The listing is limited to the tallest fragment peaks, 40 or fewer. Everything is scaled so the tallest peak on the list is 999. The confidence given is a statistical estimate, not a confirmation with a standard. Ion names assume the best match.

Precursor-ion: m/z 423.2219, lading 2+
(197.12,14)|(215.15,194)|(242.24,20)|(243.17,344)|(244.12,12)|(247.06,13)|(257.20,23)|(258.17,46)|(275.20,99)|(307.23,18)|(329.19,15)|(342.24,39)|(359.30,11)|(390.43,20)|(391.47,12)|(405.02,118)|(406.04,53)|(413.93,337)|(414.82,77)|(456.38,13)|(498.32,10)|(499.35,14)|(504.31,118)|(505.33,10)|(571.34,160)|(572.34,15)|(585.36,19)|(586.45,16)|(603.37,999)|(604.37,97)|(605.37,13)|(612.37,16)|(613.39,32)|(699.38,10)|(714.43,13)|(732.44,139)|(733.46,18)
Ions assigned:
| m/z | ion |
|---|---|
| 603.37 | y5+ |
| 243.17 | b2+ |
| 413.93 | precursor-H2O++ |
| 215.15 | a2+ |
| 571.34 | b5+ |
| 732.44 | y6+ |
| 504.31 | y4+ |
| 275.20 | y2+ |
| 604.37 | y5+ isotope |
| 258.17 | y2-NH3+ |
| 342.24 | b3+ |
| 257.20 | y2-H2O+ |
| 733.46 | y6+ isotope |
| 572.34 | b5+ isotope |
| 505.33 | y4+ isotope |
Sequences that fit:
  IEVNDQK - firm
Chemical formula: C35H60N10O14 | Theoretical neutral mass: 844.4290 Da | Precursor error: +0.2 ppm | Cleavages seen: 4 of 6 | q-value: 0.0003 | From protein: Cysteine--tRNA ligase (cysS, Q18CD5) | Organism: Clostridioides difficile | Precursor neutral mass: 844.429 Da | Order not shown by the fragments: N4-D5, Q6-K7

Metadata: Origin (species): Clostridioides difficile 630. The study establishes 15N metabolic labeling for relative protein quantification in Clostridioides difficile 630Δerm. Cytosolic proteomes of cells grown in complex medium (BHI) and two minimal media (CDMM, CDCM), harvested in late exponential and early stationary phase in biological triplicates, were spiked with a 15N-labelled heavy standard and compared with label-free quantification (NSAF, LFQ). Conditions of this sample: strain: 630Δerm; material: cells; extract: cytosolic protein fraction; medium: brain heart infusion (BHI) complex medium; time: late exponential phase; internal standard: 15N-labelled cells grown on 15N-CDCM. enzyme=trypsin. Note that the data were acquired on LTQ Orbitrap Velos with CID fragmentation. The fragment scans are low resolution (about ±0.5 m/z).